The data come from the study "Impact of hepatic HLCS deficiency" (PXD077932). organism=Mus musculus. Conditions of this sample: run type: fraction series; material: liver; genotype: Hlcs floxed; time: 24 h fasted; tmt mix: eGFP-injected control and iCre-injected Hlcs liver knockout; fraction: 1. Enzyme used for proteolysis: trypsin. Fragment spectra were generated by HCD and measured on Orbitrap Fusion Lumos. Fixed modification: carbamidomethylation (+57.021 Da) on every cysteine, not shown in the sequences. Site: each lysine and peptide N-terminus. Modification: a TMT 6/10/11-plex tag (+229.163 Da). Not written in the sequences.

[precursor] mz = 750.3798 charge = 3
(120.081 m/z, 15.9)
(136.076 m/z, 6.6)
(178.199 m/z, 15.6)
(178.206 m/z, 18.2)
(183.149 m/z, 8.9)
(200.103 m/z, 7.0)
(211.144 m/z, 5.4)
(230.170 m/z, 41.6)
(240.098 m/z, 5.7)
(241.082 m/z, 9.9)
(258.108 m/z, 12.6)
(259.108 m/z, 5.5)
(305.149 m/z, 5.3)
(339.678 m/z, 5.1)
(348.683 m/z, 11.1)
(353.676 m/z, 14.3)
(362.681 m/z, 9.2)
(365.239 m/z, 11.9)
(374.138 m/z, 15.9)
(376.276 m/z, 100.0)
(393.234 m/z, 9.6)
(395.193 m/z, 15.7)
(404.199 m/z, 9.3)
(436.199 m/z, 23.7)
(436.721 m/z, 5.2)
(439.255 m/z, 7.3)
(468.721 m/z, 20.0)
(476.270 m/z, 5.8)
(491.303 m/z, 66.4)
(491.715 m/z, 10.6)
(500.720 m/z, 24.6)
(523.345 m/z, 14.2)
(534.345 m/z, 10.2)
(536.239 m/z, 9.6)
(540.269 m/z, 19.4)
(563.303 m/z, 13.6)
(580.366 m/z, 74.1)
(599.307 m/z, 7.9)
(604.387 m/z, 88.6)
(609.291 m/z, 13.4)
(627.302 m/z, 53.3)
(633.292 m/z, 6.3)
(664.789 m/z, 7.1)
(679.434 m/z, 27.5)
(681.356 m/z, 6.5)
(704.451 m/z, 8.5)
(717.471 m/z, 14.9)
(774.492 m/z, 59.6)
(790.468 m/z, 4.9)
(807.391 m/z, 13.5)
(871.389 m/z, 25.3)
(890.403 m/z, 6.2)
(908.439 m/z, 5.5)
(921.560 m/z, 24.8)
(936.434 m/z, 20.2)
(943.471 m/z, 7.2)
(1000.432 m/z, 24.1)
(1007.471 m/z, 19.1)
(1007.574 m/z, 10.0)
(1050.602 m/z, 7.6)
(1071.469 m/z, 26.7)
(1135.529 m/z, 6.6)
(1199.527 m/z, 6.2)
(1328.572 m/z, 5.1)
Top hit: YM(+15.99)SPM(+15.99)EAQEFGILDK, probability 0.99
Theoretical neutral mass: 2248.1161 Da
Explained intensity: 64%
Bond coverage: 13 of 14
Protein: ATP-dependent Clp protease proteolytic subunit, mitochondrial (Clpp, O88696)
Species: Mus musculus
Observed mass: 2248.118 Da
Ions assigned:
376.28,y1
491.30,y2
604.39,y3
717.47,y4
774.49,y5
921.56,y6
1050.60,y7
393.23,b1
540.27,b2
627.30,b3
871.39,b5
1000.43,b6
1071.47,b7
1199.53,b8
1328.57,b9
681.36,y10-NH3^2
476.27,b2-CH4SO
563.30,b3-CH4SO
609.29,b3-H2O
807.39,b5-CH4SO
936.43,b6-CH4SO
1007.47,b7-CH4SO
1135.53,b8-CH4SO
365.24,a1
599.31,a3
200.10,internal AQ
240.10,internal QE-H2O
258.11,internal QE
374.14,internal PM(+15.99)E
120.08,imm F
136.08,imm Y
230.17,tag ion